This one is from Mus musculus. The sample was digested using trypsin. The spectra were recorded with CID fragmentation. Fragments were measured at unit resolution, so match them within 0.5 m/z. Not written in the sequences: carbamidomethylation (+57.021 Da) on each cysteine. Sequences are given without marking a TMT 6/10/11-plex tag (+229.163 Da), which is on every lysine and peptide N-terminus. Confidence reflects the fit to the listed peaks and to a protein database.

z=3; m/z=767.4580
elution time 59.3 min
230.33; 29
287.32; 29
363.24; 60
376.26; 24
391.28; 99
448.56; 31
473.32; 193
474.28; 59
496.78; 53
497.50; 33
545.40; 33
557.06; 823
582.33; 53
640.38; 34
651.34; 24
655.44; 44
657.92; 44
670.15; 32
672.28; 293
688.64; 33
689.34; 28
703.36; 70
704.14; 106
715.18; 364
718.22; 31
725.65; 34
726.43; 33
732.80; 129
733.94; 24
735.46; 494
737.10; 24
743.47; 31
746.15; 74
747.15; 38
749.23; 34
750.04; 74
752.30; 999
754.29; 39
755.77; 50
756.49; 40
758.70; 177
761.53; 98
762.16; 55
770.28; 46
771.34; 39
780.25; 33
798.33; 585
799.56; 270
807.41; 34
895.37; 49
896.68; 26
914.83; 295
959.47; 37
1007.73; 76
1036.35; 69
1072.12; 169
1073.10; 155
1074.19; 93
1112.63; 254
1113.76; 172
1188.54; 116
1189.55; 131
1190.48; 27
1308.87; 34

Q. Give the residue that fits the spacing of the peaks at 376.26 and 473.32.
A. The difference is 97.06, which corresponds to proline (P), residue mass 97.05.

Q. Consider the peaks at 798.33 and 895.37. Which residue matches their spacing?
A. A gap of 97.04 fits proline (P), residue mass 97.05.

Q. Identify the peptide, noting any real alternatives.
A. GPPTSEPPPVPANKPK
Certainty: 0.99

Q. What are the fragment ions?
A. b1 = 287.32 | y1 = 376.26 | y2 = 473.32 | y2 13C = 474.28 | b8 2+ = 496.78 | b9 2+ = 545.40 | y6 2+ = 557.06 | b4 = 582.33 | b5-H2O = 651.34 | y15 3+ = 672.28 | y9 2+ = 703.36 | b13 2+ = 735.46 | y10 2+ = 752.30 | precursor-H2O 3+ = 761.53 | b6-H2O = 780.25 | b6 = 798.33 | b7 = 895.37 | b14 2+ = 914.83 | y15 2+ = 1007.73 | y6 = 1112.63 | y6 13C = 1113.76 | b10 = 1188.54 | y8 = 1308.87